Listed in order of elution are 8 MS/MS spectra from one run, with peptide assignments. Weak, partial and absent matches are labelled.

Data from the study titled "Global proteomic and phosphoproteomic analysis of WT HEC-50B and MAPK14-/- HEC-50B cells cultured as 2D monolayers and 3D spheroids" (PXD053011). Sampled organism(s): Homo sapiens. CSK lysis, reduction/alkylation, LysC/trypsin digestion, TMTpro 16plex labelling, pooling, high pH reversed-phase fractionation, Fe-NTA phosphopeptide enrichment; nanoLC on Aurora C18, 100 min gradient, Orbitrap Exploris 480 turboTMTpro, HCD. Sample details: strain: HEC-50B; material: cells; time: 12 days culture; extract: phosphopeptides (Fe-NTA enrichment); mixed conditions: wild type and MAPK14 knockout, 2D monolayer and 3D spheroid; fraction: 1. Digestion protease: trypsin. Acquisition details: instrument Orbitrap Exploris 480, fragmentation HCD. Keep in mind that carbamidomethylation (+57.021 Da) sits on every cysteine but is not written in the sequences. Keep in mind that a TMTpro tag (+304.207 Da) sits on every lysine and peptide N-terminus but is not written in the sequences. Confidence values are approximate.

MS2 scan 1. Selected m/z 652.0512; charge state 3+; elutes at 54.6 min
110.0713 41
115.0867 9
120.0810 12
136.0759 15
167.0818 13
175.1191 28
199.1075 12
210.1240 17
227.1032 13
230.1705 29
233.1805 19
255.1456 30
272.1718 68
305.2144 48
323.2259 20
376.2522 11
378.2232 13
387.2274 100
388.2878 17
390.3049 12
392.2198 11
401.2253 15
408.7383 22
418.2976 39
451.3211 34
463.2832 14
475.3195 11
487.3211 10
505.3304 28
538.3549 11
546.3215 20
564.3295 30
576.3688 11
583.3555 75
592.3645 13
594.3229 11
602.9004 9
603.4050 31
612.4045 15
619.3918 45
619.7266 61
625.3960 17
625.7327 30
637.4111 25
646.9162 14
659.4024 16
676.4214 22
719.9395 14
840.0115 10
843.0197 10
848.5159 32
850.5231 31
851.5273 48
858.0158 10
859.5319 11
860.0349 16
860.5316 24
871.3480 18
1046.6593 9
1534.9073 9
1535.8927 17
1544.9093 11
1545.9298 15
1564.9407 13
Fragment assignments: 175.1191 y(1), 272.1718 y(2), 583.3555 y(5), 418.2976 b(1), 505.3304 b(2), 659.4024 b(4), 602.9004 b(6)^2, 255.1456 y(2)-NH3, 676.4214 y(10)-H3PO4^2, 719.9395 y(11)-H3PO4^2, 487.3211 b(2)-H2O, 637.4111 b(7)-H3PO4^2, 390.3049 a(1), 619.3918 precursor-H3PO4^3, 305.2144 whole tag, 619.7266 precursor-H3PO4^3 M+1
Sequences that fit:
- LSPGIKS[Phospho]PTIPR [99%]
Modifications: phosphorylation on S7
Molecular formula: C73[13C]14H151N18[15N]4O25P
Mass error: +0.4 ppm
Share of listed intensity explained: 36%
Bonds covered: 7 of 11

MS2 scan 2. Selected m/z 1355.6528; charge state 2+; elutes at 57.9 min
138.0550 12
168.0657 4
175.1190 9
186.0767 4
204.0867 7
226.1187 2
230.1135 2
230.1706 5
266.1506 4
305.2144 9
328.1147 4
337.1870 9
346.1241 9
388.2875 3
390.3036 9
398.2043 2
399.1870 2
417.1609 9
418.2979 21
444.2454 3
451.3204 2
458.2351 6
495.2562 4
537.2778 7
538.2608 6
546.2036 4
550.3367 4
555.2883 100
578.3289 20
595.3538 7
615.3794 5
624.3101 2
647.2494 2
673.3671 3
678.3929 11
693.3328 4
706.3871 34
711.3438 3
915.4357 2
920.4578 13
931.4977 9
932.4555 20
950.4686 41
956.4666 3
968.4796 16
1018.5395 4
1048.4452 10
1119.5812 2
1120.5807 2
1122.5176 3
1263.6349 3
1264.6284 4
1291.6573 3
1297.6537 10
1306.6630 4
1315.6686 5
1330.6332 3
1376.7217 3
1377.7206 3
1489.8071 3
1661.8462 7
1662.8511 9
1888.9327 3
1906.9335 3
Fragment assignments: 175.1190 y(1), 458.2351 y(4), 555.2883 y(5), 1048.4452 y(10), 418.2979 b(1), 578.3289 b(2), 706.3871 b(3), 931.4977 b(5), 1018.5395 b(6), 1119.5812 b(7), 1263.6349 b(9), 1376.7217 b(10), 1489.8071 b(11), 1661.8462 b(13), 537.2778 y(5)-H2O, 538.2608 y(5)-NH3, 624.3101 y(6)-H3PO4, 711.3438 y(7)-H3PO4, 950.4686 y(10)-H3PO4, 1122.5176 y(12)-H3PO4, 390.3036 a(1), 550.3367 a(2), 678.3929 a(3), 226.1187 internal QP, 230.1135 internal AAS, 305.2144 whole tag, 1120.5807 b(7) M+1, 1264.6284 b(9) M+1, 1377.7206 b(10) M+1, 1662.8511 b(13) M+1
Sequences that fit:
- LCQPQSTGSLLGDPAASS[Phospho]PPGER picked at isotope +1 [98%]
Modifications: phosphorylation on S18
Molecular formula: C104[13C]7H183N30[15N]2O42PS
Share of listed intensity explained: 64%
Bonds covered: 13 of 22

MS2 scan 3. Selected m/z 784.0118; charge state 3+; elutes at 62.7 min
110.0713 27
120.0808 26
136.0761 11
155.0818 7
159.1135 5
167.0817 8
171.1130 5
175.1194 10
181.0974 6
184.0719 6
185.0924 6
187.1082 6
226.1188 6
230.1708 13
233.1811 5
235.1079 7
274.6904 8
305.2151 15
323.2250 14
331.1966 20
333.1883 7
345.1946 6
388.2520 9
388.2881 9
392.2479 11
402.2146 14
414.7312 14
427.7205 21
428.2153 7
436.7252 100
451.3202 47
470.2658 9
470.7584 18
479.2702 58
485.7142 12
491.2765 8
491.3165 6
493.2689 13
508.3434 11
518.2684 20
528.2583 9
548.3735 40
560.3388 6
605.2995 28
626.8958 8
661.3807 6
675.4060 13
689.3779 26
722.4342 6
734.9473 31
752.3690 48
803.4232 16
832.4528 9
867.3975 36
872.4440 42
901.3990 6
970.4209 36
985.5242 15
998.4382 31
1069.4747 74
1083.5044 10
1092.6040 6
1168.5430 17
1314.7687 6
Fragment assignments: 175.1194 y(1), 333.1883 y(3), 518.2684 y(5), 605.2995 y(6), 752.3690 y(7), 867.3975 y(8), 998.4382 y(9), 1069.4747 y(10), 1168.5430 y(11), 392.2479 b(1), 491.3165 b(2), 901.3990 b(5), 560.3388 b(3)-H3PO4, 689.3779 b(4)-H3PO4, 803.4232 b(5)-H3PO4, 970.4209 b(6)-H3PO4, 1083.5044 b(7)-H3PO4, 120.0808 F immonium, 305.2151 whole tag
Sequences that fit:
- SVS[Phospho]ENS[Phospho]LVAMDFSGQTGR picked at isotope +1 [99%]
Modifications: phosphorylation on S3 and phosphorylation on S6
Molecular formula: C85[13C]7H152N24[15N]2O39P2S
Share of listed intensity explained: 38%
Bonds covered: 12 of 17

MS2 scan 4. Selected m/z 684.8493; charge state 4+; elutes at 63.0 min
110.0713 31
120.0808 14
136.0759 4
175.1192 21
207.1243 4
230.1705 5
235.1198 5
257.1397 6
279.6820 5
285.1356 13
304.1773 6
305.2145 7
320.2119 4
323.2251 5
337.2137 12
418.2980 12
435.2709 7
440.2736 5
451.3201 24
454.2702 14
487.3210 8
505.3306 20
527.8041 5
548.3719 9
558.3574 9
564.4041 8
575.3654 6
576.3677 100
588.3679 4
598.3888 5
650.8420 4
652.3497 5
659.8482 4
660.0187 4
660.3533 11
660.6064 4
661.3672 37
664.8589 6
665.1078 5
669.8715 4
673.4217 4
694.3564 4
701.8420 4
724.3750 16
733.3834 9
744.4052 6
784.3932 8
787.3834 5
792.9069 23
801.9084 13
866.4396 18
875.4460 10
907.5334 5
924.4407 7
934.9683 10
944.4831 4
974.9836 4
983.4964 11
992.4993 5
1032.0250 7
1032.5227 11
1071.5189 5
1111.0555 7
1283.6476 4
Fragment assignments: 175.1192 y(1), 435.2709 y(3), 661.3672 y(5), 418.2980 b(1), 505.3306 b(2), 576.3677 b(3), 673.4217 b(4), 907.5334 b(6), 454.2702 b(6)^2, 527.8041 b(7)^2, 669.8715 b(9)^2, 744.4052 y(6)-H3PO4, 650.8420 y(11)-H3PO4^2, 724.3750 y(12)-H3PO4^2, 792.9069 y(13)-H3PO4^2, 866.4396 y(14)-H3PO4^2, 934.9683 y(15)-H3PO4^2, 983.4964 y(16)-H3PO4^2, 1032.0250 y(17)-H3PO4^2, 1111.0555 y(19)-H3PO4^2, 487.3210 b(2)-H2O, 558.3574 b(3)-H2O, 548.3719 a(3), 660.3533 precursor-H3PO4^4, 207.1243 internal PH-CO, 235.1198 internal PH, 257.1397 internal HF-CO, 285.1356 internal HF, 110.0713 H immonium, 120.0808 F immonium, 305.2145 whole tag, 660.6064 precursor-H3PO4^4 M+1, 1032.5227 y(17)-H3PO4^2 M+1
Sequences that fit:
- LSAPPHFHFGQTNRT[Phospho]PEFLR [95%]
- LSAPPHFHFGQT[Phospho]NRTPEFLR [5%]
The peaks do not settle the modification site.
Modifications: phosphorylation on T15
Molecular formula: C116[13C]7H184N33[15N]2O34P
Mass error: +0.8 ppm
Share of listed intensity explained: 70%
Bonds covered: 10 of 19

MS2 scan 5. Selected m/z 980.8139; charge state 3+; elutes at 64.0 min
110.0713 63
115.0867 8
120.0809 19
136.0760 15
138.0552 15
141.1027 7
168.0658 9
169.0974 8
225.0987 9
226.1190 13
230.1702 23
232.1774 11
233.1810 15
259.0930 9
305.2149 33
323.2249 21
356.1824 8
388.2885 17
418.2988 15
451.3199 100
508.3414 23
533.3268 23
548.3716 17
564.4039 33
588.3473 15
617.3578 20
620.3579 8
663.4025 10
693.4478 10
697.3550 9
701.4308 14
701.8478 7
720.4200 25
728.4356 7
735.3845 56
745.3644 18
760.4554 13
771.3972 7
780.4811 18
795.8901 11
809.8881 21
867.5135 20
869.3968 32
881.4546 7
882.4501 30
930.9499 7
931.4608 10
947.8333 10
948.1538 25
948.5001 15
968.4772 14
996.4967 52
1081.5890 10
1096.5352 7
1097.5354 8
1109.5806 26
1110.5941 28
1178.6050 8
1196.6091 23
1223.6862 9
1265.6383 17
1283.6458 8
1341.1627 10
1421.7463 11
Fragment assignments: 451.3199 y(1), 564.4039 y(2), 693.4478 y(3), 780.4811 y(4), 867.5135 y(5), 1110.5941 y(7), 1223.6862 y(8), 418.2988 b(1), 533.3268 b(2), 620.3579 b(3), 735.3845 b(4), 882.4501 b(5), 996.4967 b(6), 1109.5806 b(7), 1196.6091 b(8), 1283.6458 b(9), 1421.7463 y(10)-H3PO4, 1178.6050 b(8)-H2O, 1265.6383 b(9)-H2O, 701.8478 b(10)-H2O^2, 745.3644 b(11)-H3PO4^2, 809.8881 b(12)-H3PO4^2, 930.9499 b(14)-H3PO4^2, 1081.5890 a(7), 225.0987 internal SH, 110.0713 H immonium, 120.0809 F immonium, 305.2149 whole tag
Sequences that fit:
- LDSDFNISSHS[Phospho]ELENSSELK picked at isotope +1 [90%]
Modifications: phosphorylation on S11
Molecular formula: C110[13C]14H198N27[15N]4O48P
Share of listed intensity explained: 58%
Bonds covered: 16 of 19

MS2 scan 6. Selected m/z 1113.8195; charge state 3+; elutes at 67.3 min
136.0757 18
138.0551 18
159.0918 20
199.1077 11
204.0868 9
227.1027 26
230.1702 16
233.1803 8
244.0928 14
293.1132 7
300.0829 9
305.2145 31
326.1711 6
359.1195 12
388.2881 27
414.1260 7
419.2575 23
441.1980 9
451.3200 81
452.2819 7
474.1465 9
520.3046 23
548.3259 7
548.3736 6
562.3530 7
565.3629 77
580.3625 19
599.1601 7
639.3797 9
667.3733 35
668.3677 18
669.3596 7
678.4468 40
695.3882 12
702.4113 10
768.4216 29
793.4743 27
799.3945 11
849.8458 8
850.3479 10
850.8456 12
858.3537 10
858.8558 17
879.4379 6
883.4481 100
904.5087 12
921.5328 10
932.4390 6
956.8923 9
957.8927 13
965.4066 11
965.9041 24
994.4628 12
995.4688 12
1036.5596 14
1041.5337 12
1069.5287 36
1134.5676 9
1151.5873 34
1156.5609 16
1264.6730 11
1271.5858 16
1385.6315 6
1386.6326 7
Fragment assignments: 451.3200 y(1), 565.3629 y(2), 678.4468 y(3), 793.4743 y(4), 921.5328 y(5), 1036.5596 y(6), 1151.5873 y(7), 1264.6730 y(8), 419.2575 b(1), 520.3046 b(2), 667.3733 b(3), 768.4216 b(4), 883.4481 b(5), 1069.5287 b(6), 1156.5609 b(7), 1271.5858 b(8), 1385.6315 b(9), 904.5087 y(5)-NH3, 1134.5676 y(7)-NH3, 639.3797 a(3), 1041.5337 a(6), 244.0928 internal DQ, 293.1132 internal YE, 359.1195 internal DDQ, 474.1465 internal DDQD, 136.0757 Y immonium, 159.0918 W immonium, 305.2145 whole tag, 1386.6326 b(9) M+1
Sequences that fit:
- NTFTDWSDNDS[Phospho]DYEIDDQDLNK picked at isotope +1 [80%]
- NTFTDWSDN[Deamidated]DS[Phospho]DYEIDDQDLNK [10%]
- NTFTDWSDNDSDY[Phospho]EIDDQDLNK picked at isotope +1 [10%]

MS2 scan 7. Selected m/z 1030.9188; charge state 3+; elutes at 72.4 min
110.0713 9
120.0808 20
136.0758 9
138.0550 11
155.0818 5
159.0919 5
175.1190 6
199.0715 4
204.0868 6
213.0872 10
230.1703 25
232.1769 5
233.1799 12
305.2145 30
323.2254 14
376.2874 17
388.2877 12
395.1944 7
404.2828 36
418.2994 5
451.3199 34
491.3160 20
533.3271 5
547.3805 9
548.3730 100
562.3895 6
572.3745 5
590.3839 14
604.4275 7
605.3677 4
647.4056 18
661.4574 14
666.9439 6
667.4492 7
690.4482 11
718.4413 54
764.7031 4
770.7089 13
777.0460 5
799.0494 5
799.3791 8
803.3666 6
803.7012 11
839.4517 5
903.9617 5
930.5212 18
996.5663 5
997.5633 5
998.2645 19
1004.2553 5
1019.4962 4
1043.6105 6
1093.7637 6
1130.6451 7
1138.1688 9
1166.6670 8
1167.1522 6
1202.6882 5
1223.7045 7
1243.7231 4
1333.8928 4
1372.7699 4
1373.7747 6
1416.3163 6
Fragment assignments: 451.3199 y(1), 548.3730 y(2), 661.4574 y(3), 1093.7637 y(4), 547.3805 y(4)^2, 404.2828 b(1), 491.3160 b(2), 590.3839 b(3), 647.4056 b(4), 718.4413 b(5), 930.5212 b(7), 1043.6105 b(8), 1130.6451 b(9), 1243.7231 b(10), 1372.7699 b(11), 666.9439 y(7)-H3PO4^2, 572.3745 b(3)-H2O, 376.2874 a(1), 562.3895 a(3), 690.4482 a(5), 213.0872 internal PD, 305.2145 whole tag, 667.4492 y(7)-H3PO4^2 M+1, 1373.7747 b(11) M+1
Sequences that fit:
- VSVGAPDLSLEASEGS[Phospho]IKLPK picked at isotope +1 [80%]
- VSVGAPDLSLEAS[Phospho]EGSIKLPK picked at isotope +1 [15%]
The peaks do not settle the modification site.

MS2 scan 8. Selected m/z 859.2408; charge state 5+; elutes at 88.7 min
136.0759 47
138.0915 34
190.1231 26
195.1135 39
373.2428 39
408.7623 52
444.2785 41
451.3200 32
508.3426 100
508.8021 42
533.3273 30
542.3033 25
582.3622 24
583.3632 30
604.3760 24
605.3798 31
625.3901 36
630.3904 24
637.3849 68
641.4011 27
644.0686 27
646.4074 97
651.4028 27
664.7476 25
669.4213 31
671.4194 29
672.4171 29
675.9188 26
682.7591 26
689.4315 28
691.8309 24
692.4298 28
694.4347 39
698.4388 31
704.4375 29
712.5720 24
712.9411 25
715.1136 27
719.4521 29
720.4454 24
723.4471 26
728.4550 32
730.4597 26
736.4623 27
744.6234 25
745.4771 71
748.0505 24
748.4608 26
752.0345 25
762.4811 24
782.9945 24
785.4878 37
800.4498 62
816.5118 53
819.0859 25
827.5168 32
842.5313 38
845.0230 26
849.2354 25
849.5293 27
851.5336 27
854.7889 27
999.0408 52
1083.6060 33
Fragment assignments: 451.3200 y(1), 508.3426 y(2), 637.3849 y(3), 800.4498 y(4), 1083.6060 y(7), 542.3033 y(7)^2, 533.3273 b(2), 646.4074 b(3), 745.4771 b(4), 816.5118 b(5), 999.0408 b(16)-H3PO4^2, 136.0759 Y immonium
Sequences that fit:
- DLLVAAEAFSELNHLS[Phospho]PVQGTEASLCAPSVYEGK picked at isotope +1 [60%]
- DLLVAAEAFS[Phospho]ELNHLSPVQGTEASLCAPSVYEGK picked at isotope +1 [25%]
The peaks do not settle the modification site.